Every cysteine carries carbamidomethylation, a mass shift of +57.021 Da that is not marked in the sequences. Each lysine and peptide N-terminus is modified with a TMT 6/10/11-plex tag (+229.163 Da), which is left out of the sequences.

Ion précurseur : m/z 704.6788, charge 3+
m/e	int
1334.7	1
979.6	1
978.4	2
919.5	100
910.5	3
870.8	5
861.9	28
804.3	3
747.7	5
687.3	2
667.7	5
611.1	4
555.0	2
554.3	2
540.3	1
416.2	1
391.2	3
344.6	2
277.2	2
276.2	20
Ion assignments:
| m/z | ion |
|---|---|
| 276.2 | y2 |
| 391.2 | y3 |
| 416.2 | b2 |
| 687.3 | b4 |
| 611.1 | b8(2+) |
| 667.7 | b9(2+) |
| 747.7 | b10(2+) |
| 804.3 | b11(2+) |
| 861.9 | b12(2+) |
Top hit: ADRDQYELLCLDN(deam)TR - likely / ADRDQ(deam)YELLCLDNTR - unlikely

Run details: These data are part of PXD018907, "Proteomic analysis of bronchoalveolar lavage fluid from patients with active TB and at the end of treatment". Sample species: Homo sapiens. Experimental condition: material: bronchoalveolar lavage fluid supernatant; mixed groups: active TB pretreatment and end of treatment in one TMT set; extract: albumin and IgG depleted, C18 StageTip fractionated peptides; fraction: fraction 3. The protease used was trypsin. Data were collected with CID fragmentation on Orbitrap Fusion Lumos. Fragment m/z values are accurate only to about 0.5.